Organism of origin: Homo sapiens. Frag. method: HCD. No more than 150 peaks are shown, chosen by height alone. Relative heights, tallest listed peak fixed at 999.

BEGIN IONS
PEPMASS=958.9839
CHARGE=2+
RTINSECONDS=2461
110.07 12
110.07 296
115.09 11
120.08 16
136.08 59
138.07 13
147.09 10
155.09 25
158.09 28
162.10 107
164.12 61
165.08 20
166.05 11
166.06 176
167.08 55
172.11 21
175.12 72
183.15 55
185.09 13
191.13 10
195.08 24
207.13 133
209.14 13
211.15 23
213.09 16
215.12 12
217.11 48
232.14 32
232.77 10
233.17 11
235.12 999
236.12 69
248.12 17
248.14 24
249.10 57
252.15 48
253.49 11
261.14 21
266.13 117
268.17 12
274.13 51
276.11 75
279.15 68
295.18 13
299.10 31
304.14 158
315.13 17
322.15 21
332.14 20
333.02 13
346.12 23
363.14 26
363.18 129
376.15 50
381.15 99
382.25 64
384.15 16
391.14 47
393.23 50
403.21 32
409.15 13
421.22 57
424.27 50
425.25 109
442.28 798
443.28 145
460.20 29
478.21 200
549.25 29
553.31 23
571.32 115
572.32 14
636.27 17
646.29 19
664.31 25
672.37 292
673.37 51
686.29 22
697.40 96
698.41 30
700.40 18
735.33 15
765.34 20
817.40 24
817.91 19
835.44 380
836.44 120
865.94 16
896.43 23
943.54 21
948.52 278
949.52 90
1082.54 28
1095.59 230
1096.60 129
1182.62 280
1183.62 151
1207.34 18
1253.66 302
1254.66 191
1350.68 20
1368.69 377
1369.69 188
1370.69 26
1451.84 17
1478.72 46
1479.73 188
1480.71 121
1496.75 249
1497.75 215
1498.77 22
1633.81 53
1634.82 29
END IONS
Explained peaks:
  175.12 y1 +R
  232.14 y2 +G
  442.28 y4 +PL
  571.32 y5 +E
  672.37 y6 +T
  835.44 y7 +Y
  948.52 y8 +L
  1095.59 y9 +F
  1182.62 y10 +S
  1253.66 y11 +A
  1368.69 y12 +D
  1496.75 y13 +Q
  1633.81 y14 +H
  817.40 y14²⁺
  865.94 y15²⁺ +P
  421.22 b4
  664.31 b6 +QD
  735.33 b7 +A
  1082.54 b10 +SFL
  158.09 y1-NH3
  215.12 y2-NH3
  424.27 y4-H2O
  425.25 y4-NH3
  553.31 y5-H2O
  1350.68 y12-H2O
  1478.72 y13-H2O
  1479.73 y13-NH3
  403.21 b4-H2O
  646.29 b6-H2O
  393.23 a4
  167.08 internal SP-H2O
  183.15 internal PL-CO
  185.09 internal SP
  207.13 internal PH-CO
  211.15 internal PL
  235.12 internal PH
  266.13 internal HQ
  268.17 internal PLG
  304.14 internal SPH-H2O
  315.13 internal QDA
  322.15 internal SPH
  363.18 internal PHQ
  381.15 internal HQD
  478.21 internal PHQD
  110.07 immonium H
  120.08 immonium F
  136.08 immonium Y
  236.12 internal PH isotope
  443.28 y4 isotope
  673.37 y6 isotope
  817.91 y14²⁺ isotope
  836.44 y7 isotope
  949.52 y8 isotope
  1183.62 y10 isotope
  1254.66 y11 isotope
  1369.69 y12 isotope
  1370.69 y12 2nd isotope
  1497.75 y13 isotope
  1634.82 y14 isotope
Shortlist: {"VSPHQDASFLYTEPLGR": "confident"}
Monoisotopic mass: 1915.9428 Da | Mass error: +5.4 ppm | Bond coverage: 14 of 16 | Taxon: Homo sapiens | Neutral mass: 1915.953 Da | Order taken from the database: V1-S2, P14-L15